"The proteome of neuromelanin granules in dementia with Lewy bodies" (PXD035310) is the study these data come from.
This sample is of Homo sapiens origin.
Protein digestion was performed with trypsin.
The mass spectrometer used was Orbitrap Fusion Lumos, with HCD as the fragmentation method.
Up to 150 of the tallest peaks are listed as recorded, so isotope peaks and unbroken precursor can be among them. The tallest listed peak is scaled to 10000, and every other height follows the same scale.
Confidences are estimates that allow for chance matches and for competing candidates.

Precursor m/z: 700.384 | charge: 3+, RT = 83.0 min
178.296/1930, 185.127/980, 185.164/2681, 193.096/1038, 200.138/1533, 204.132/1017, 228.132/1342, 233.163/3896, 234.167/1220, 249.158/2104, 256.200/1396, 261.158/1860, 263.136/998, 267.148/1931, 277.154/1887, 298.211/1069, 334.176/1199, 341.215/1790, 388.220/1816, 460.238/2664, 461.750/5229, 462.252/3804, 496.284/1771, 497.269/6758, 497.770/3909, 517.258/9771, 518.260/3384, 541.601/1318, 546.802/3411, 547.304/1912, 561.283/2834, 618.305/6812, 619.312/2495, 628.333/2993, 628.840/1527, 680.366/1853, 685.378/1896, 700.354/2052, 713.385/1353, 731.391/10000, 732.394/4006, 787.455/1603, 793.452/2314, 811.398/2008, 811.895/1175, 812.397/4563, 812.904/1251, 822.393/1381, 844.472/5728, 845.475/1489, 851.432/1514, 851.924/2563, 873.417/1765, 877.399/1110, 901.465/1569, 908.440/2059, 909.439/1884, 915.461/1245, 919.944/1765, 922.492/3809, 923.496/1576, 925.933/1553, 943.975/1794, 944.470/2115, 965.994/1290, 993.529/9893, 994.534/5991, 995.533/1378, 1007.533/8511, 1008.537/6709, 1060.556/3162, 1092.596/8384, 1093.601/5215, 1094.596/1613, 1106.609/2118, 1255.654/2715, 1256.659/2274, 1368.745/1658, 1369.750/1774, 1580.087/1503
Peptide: REPLPSLEAVYLITPSEK[+57.0215] (45%) / REPLPSLEAVYLITPSE[+57.0215]K (25%)
Peaks accounted for for the first candidate:
731.39,y6
993.53,b9
517.26,y4
1007.53,y8
1092.60,b10
618.31,y5
497.27,b9++
1008.54,y8 isotope
994.53,b9 isotope
844.47,y7
461.75,b8++
1093.60,b10 isotope
732.39,y6 isotope
497.77,b9++ isotope
922.49,b8
462.25,b8++ isotope
546.80,b10++
518.26,y4 isotope
628.33,b11++
1255.65,b11
619.31,y5 isotope
793.45,b7
1256.66,b11 isotope
1106.61,y9
249.16,int YL-CO
547.30,b10++ isotope
277.15,int YL
680.37,b6
388.22,b7-H2O++
1369.75,b12 isotope
496.28,b4
1368.75,b12
1094.60,b10 2nd isotope
923.50,b8 isotope
628.84,b11++ isotope
845.48,y7 isotope
995.53,b9 2nd isotope
713.39,y6-H2O
334.18,int AVY
204.13,y1
263.14,int VY